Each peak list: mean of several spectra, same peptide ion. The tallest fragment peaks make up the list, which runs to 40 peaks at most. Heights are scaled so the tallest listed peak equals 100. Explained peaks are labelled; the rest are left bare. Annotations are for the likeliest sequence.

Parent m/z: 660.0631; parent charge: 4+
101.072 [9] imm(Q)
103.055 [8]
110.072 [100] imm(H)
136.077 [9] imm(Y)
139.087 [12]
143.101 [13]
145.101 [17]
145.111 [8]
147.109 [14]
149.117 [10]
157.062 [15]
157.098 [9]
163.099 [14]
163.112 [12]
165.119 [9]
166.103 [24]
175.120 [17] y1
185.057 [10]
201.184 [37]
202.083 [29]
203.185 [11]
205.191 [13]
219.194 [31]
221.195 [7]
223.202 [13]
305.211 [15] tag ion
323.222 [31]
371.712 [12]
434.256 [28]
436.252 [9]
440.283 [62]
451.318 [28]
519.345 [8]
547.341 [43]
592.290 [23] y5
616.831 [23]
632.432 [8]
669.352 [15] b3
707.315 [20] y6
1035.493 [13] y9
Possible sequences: {"[iTRAQ8plex]-SNYFFDTTQGHSQIN[Deamidated]GC[Carbamidomethyl]TVR": "fairly high, 90%"}
Modified residues: an iTRAQ 8-plex tag on the N-terminus, deamidation on N15 and carbamidomethylation on C17
Chemical formula: C106[13C]7H169N32[15N]O38S
Explained intensity: 28%
Bond coverage: 5 of 19
Protein: Tryptophanase (tnaA, P0A853)
Taxon: Escherichia coli

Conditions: Sampled organism(s): Escherichia coli. Fragmented by HCD.